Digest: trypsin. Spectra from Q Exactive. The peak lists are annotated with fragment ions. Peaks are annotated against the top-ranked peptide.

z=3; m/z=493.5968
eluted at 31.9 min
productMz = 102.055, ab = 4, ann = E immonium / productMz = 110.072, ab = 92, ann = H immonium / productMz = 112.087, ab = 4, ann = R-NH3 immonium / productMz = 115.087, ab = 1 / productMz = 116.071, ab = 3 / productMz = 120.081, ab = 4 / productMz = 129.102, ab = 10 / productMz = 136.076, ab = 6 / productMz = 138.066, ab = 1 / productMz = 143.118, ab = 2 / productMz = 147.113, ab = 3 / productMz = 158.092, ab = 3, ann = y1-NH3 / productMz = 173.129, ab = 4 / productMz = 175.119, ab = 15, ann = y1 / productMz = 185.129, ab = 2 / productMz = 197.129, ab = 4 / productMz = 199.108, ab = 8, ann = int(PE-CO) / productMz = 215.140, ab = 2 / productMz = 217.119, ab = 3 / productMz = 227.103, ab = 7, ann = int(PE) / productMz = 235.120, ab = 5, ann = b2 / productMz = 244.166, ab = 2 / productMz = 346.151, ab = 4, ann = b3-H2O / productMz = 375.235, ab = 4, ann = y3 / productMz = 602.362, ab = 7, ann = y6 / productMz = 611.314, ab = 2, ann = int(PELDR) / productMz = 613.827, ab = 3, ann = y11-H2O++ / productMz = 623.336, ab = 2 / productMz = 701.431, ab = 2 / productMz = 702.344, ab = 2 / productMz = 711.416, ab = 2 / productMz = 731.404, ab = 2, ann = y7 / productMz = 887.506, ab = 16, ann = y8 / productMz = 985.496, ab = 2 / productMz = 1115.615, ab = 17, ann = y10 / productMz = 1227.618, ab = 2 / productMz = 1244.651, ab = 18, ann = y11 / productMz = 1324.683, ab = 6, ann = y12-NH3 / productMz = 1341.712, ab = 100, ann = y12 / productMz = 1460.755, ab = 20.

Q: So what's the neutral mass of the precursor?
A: From (m/z − 1.00728) × 3 we get 1477.769 Da.

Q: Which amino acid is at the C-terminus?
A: Arginine, written R.

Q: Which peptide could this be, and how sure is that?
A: HPELDREGAVSLR [0.99]

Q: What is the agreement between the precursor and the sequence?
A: By calculation the m/z is 493.5952, which means an error of +3.3 ppm.